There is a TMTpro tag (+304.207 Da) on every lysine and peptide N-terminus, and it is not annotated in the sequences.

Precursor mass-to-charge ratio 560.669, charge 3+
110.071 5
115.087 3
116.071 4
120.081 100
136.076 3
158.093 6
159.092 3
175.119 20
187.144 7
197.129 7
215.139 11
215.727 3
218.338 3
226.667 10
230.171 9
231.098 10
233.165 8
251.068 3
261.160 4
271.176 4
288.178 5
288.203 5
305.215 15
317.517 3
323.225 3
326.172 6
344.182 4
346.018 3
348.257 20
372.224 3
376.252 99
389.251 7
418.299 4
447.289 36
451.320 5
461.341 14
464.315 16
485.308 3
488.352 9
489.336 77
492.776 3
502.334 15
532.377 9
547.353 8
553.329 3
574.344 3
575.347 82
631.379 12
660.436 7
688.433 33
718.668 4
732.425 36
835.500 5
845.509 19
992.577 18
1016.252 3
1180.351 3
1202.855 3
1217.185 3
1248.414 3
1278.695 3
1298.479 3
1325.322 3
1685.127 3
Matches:
1. AAQIFITELTLR - 99%
Mods: only the fixed ones; Share of listed intensity explained: 72%; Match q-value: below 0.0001; Protein's organism: Homo sapiens; Neutral mass: 1678.985 Da
Peak assignments:
imm. F 120.081
b1 376.252
b3 575.347
b2 447.289
y6 732.425
b4 688.433
a1 348.257
y1 175.119
y7 845.509
y8 992.577
whole tag 305.215
y4 502.334
y5 631.379
int(IT) 215.139
int(TE) 231.098
a3 547.353
int(IF-CO) 233.165
y3 389.251
int(IT-H2O) 197.129
int(IT-CO) 187.144
a4 660.436
int(ITE-H2O) 326.172
y1-NH3 158.093
b5 835.500
y2 288.203
y2-NH3 271.176
int(IF) 261.160
int(ITE) 344.182
y9 2+ 553.329
y4-NH3 485.308
y3-NH3 372.224

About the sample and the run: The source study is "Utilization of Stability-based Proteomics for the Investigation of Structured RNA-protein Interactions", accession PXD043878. This sample is of Homo sapiens origin. Conditions of this sample: strain: LNCaP; material: nuclear lysate. Protease: trypsin. The spectra come from Orbitrap Exploris 480, and fragmentation was by HCD.